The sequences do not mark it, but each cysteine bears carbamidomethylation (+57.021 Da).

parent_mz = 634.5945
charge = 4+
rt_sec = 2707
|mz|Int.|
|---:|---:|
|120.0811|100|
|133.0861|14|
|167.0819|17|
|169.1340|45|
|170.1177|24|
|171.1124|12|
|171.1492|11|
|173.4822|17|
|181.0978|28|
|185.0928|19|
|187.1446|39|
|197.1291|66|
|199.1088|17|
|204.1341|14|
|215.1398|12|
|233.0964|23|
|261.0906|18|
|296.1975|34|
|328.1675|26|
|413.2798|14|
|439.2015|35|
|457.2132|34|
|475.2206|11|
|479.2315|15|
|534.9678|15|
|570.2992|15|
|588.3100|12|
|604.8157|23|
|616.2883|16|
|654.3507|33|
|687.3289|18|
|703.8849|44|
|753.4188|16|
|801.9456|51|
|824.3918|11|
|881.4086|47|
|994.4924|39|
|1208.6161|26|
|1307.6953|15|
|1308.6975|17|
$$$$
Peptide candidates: {"EMLTLPTFPVVVK[+86.0368]IGHAHSGMGK": 0.90}
PTMs: hydroxyisobutyrylation on K13; Chemical formula: C115H187N29O31S2; Monoisotopic mass: 2534.3389 Da; Mass error: +3.9 ppm; Share of listed intensity explained: 84%; Cleavages seen: 15 of 22; Neutral mass: 2534.349 Da
Annotated peaks: immonium F 120.0811 | internal-PV 197.1291 | y15++ 801.9456 | y9+ 881.4086 | internal-PV-CO 169.1340 | y13++ 703.8849 | y10+ 994.4924 | internal-LT-CO 187.1446 | b4-H2O+ 457.2132 | internal-PVV 296.1975 | y12++ 654.3507 | internal-PT-H2O 181.0978 | y11+ 1208.6161 | y11++ 604.8157 | a2+ 233.0964 | b2+ 261.0906 | y7+ 687.3289 | internal-PT 199.1088 | y12+ iso1 1308.6975 | y14++ 753.4188 | y6+ 616.2883 | b5-H2O+ 570.2992 | y5+ 479.2315 | y12+ 1307.6953 | y15+++ 534.9678 | y2+ 204.1341 | internal-VVK[+86.0368] 413.2798 | internal-IG 171.1124 | b5+ 588.3100 | internal-LT 215.1398 | y8+ 824.3918 | b4+ 475.2206

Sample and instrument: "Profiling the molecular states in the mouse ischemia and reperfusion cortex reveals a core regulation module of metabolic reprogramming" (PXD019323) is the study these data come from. Organism: Mus musculus. The digestion used trypsin. Run on Q Exactive Plus, fragmented with HCD.